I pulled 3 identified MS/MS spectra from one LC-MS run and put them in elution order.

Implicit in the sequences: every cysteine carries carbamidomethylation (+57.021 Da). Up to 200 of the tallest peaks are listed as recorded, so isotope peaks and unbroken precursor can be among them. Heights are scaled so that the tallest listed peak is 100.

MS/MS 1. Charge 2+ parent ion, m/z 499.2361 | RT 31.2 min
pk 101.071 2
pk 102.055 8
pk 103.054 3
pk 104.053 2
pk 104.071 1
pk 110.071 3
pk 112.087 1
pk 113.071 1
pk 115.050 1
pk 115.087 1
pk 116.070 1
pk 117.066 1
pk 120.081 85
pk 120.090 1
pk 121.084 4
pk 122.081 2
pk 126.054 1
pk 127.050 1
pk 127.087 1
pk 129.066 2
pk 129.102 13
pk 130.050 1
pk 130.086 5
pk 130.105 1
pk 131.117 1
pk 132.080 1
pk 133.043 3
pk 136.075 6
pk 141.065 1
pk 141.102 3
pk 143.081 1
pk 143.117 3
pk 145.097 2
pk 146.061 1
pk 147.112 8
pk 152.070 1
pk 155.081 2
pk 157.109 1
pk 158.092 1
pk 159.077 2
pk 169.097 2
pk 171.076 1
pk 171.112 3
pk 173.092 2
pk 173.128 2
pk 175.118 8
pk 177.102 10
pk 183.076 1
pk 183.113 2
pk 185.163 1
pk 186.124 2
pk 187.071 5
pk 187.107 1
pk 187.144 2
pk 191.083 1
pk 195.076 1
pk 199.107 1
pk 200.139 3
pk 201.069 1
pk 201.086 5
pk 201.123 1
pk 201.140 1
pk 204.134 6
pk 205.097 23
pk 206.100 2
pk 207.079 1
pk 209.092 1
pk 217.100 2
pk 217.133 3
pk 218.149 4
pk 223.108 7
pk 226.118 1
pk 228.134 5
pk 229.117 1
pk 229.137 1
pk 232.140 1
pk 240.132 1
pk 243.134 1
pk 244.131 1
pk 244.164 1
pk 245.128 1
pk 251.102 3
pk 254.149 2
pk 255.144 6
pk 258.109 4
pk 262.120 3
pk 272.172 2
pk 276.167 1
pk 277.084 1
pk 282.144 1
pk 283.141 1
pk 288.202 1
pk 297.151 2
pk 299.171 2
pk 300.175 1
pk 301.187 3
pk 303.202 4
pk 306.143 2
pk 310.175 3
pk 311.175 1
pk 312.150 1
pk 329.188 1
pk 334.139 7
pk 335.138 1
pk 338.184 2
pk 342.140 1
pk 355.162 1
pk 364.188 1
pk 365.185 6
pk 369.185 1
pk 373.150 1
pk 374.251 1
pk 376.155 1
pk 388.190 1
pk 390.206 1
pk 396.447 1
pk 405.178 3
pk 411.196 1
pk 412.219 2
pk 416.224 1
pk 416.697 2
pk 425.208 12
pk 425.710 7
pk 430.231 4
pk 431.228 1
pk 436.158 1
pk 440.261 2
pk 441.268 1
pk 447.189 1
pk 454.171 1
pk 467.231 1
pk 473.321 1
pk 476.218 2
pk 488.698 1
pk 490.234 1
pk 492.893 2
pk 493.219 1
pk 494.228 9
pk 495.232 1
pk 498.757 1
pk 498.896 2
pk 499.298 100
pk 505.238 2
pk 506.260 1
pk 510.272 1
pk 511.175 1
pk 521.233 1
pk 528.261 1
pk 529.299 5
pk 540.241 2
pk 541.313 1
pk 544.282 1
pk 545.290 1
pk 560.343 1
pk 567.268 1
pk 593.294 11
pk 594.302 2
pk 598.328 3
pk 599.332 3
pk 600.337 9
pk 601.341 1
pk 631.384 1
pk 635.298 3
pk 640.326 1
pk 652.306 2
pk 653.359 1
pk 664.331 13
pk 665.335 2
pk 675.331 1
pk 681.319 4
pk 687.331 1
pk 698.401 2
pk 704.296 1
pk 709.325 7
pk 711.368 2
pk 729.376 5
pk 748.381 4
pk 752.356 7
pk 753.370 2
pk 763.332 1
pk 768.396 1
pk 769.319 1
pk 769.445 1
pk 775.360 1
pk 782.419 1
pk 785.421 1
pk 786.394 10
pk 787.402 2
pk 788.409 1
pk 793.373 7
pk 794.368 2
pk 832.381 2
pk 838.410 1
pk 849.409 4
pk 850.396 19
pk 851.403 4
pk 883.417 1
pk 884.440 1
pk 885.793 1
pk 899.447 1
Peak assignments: 147.112 (y1) | 218.149 (y2) | 365.185 (y3) | 494.228 (y4) | 593.294 (y5) | 297.151 (y5++) | 664.331 (y6) | 793.373 (y7) | 850.396 (y8) | 205.097 (b2) | 334.139 (b3) | 405.178 (b4) | 129.102 (y1-H2O) | 130.086 (y1-NH3) | 200.139 (y2-H2O) | 201.123 (y2-NH3) | 301.187 (y3-CH4SO) | 430.231 (y4-CH4SO) | 476.218 (y4-H2O) | 529.299 (y5-CH4SO) | 600.337 (y6-CH4SO) | 729.376 (y7-CH4SO) | 775.360 (y7-H2O) | 388.190 (y7-H2O++) | 786.394 (y8-CH4SO) | 832.381 (y8-H2O) | 416.697 (y8-H2O++) | 177.102 (a2) | 306.143 (a3) | 490.234 (prec-H2O++) | 143.117 (internal-AV-CO) | 159.077 (internal-GE-CO) | 171.112 (internal-AV) | 173.092 (internal-EA-CO) | 183.076 (internal-EA-H2O) | 187.071 (internal-GE) | 201.086 (internal-EA) | 229.117 (internal-VE) | 258.109 (internal-GEA) | 277.084 (internal-EM[Oxidation]) | 376.155 (internal-VEM[Oxidation]) | 447.189 (internal-AVEM[Oxidation]) | 102.055 (Imm-E) | 104.053 (Imm-M) | 120.081 (Imm-F) | 121.084 (Imm-F M+1) | 130.105 (y1-H2O M+1) | 206.100 (b2 M+1) | 495.232 (y4 M+1) | 594.302 (y5 M+1) | 601.341 (y6-CH4SO M+1) | 665.335 (y6 M+1) | 787.402 (y8-CH4SO M+1) | 788.409 (y8-CH4SO M+2) | 851.403 (y8 M+1)
Proposed sequence: FGEAVEM[Oxidation]AK
Assignment confidence: 0.99
Runners-up: -
Modifications: oxidation on M7; Formula: C43H68N10O15S; Bonds covered: 8 of 8; From protein: Uncharacterized protein (Mp_1g09720, A0AAF6AND1); Precursor neutral mass: 996.458 Da

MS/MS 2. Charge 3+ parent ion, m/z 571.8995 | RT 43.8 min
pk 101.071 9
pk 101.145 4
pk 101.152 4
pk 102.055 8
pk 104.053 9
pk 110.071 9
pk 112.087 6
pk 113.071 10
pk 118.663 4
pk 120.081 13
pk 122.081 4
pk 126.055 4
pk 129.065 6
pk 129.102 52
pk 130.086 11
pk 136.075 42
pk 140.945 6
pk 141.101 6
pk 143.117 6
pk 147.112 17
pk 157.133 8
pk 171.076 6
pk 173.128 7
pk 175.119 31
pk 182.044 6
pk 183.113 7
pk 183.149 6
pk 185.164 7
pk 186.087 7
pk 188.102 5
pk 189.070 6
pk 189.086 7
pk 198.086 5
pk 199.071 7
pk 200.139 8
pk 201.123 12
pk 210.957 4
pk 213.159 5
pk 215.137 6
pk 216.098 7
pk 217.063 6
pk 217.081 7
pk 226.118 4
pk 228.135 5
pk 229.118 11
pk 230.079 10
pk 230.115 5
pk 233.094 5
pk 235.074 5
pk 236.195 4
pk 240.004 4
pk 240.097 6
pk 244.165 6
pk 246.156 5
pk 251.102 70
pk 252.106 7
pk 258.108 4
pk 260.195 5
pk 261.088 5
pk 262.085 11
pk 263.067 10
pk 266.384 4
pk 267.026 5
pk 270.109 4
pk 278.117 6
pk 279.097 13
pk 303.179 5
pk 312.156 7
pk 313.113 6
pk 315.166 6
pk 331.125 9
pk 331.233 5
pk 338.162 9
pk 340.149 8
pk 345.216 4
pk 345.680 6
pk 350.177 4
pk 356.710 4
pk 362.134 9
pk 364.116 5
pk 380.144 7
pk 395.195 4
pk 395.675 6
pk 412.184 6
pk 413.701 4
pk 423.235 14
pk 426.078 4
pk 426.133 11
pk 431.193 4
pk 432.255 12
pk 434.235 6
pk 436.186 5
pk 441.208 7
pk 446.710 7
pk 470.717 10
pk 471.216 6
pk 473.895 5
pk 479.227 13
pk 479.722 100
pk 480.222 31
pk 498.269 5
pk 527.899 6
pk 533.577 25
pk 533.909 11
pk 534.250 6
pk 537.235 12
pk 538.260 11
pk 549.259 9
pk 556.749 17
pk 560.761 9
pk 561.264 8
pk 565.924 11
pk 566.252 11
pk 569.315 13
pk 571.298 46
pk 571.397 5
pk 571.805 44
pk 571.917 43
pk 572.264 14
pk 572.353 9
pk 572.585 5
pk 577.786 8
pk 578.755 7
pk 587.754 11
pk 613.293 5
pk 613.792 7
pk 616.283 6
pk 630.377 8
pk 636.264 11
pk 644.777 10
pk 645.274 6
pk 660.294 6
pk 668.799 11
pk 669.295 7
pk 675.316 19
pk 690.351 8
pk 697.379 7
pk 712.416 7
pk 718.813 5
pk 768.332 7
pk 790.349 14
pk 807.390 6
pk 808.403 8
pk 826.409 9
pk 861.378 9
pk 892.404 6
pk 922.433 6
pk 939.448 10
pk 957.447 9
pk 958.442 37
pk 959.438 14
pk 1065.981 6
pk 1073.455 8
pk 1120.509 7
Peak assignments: 175.119 (y1) | 423.235 (y3) | 538.260 (y4) | 675.316 (y5) | 338.162 (y5++) | 790.349 (y6) | 395.675 (y6++) | 861.378 (y7) | 431.193 (y7++) | 958.442 (y8) | 479.722 (y8++) | 1073.455 (y9) | 537.235 (y9++) | 587.754 (y10++) | 644.777 (y11++) | 279.097 (b2) | 426.133 (b3) | 470.717 (y8-H2O++) | 578.755 (y10-H2O++) | 636.264 (y11-NH3++) | 261.088 (b2-H2O) | 362.134 (b3-CH4SO) | 251.102 (a2) | 188.102 (internal-NT-CO) | 189.086 (internal-TD-CO) | 198.086 (internal-NT-H2O) | 199.071 (internal-TD-H2O) | 216.098 (internal-NT) | 217.081 (internal-TD) | 262.085 (internal-M[Oxidation]N) | 313.113 (internal-NTD-H2O) | 331.125 (internal-NTD) | 104.053 (Imm-M) | 110.071 (Imm-H) | 112.087 (Imm-R-NH3) | 120.081 (Imm-F) | 136.075 (Imm-Y) | 252.106 (a2 M+1) | 471.216 (y8-H2O++ M+1) | 480.222 (y8++ M+1) | 645.274 (y11++ M+1) | 959.438 (y8 M+1)
Proposed sequence: DYM[Oxidation]NTDPADHDFTR
Assignment confidence: 0.99
Runners-up: -
Modifications: oxidation on M3; Formula: C71H100N20O28S; Bonds covered: 11 of 13; Precursor neutral mass: 1712.677 Da

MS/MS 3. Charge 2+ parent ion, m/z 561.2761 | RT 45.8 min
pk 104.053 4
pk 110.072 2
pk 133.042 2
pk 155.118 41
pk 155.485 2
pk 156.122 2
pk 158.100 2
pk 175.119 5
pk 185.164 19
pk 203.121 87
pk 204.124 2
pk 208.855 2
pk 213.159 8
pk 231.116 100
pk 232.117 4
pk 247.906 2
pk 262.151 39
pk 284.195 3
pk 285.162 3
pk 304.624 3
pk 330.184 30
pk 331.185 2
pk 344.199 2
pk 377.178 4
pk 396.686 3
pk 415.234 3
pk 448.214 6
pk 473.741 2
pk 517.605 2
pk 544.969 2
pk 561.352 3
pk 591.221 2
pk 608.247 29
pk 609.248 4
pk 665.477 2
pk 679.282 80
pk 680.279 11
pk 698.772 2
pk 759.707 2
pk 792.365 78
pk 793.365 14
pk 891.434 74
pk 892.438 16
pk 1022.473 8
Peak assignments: 175.119 (y1) | 262.151 (y2) | 377.178 (y3) | 448.214 (y4) | 608.247 (y5) | 304.624 (y5++) | 679.282 (y6) | 792.365 (y7) | 396.686 (y7++) | 891.434 (y8) | 1022.473 (y9) | 231.116 (b2) | 330.184 (b3) | 591.221 (y5-NH3) | 203.121 (a2) | 185.164 (internal-VI-CO) | 213.159 (internal-VI) | 284.195 (internal-VIA) | 344.199 (internal-MVI) | 415.234 (internal-MVIA) | 104.053 (Imm-M) | 133.042 (Imm-C(cam)) | 204.124 (a2 M+1) | 232.117 (b2 M+1) | 331.185 (b3 M+1) | 609.248 (y5 M+1) | 680.279 (y6 M+1) | 793.365 (y7 M+1) | 892.438 (y8 M+1)
Proposed sequence: VMVIACADSR
Assignment confidence: 0.99
Runners-up: -
Modifications: only the fixed ones; Formula: C45H80N14O15S2; Bonds covered: 9 of 9; From protein: carbonic anhydrase (AXG93_1865s1160, A0A176WG83); Precursor neutral mass: 1120.538 Da

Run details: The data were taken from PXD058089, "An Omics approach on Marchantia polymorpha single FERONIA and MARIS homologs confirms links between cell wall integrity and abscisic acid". The sample comes from Marchantia polymorpha. Experimental condition: run type: fraction series; material: thallus with rhizoids; pooled conditions: Tak-1, Tak-2, Mpfer-1, Mpmri-1; extract: strong cation exchange fractionation; fraction: SCX fraction 6. Protease used: trypsin. The instrument was Q Exactive Plus, and the fragmentation method was HCD.